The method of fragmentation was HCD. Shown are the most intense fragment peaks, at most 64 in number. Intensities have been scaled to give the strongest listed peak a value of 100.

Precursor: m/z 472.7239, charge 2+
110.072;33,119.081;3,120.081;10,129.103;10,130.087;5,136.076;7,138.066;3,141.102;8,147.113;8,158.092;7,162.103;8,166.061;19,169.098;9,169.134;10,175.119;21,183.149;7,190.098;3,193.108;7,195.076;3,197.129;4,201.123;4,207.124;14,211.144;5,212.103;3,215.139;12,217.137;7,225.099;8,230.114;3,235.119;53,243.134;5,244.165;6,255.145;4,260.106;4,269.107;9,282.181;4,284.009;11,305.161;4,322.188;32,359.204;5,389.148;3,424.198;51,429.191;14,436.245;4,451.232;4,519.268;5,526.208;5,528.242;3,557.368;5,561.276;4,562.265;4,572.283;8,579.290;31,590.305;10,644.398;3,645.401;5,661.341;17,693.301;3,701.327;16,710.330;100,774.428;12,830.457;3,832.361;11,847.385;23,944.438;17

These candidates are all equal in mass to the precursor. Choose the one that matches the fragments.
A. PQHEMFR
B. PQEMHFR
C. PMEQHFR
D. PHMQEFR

Selected: D, PHMQEFR.

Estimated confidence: near certain, 99%
Peak labels: 175.119 [y1] | 322.188 [y2] | 451.232 [y3] | 579.290 [y4] | 710.330 [y5] | 847.385 [y6] | 424.198 [y6++] | 235.119 [b2] | 158.092 [y1-NH3] | 305.161 [y2-NH3] | 561.276 [y4-H2O] | 562.265 [y4-NH3] | 693.301 [y5-NH3] | 207.124 [a2] | 944.438 [p] | 260.106 [int. MQ] | 269.107 [int. HM] | 389.148 [int. MQE] | 526.208 [int. HMQE] | 110.072 [immonium H] | 120.081 [immonium F]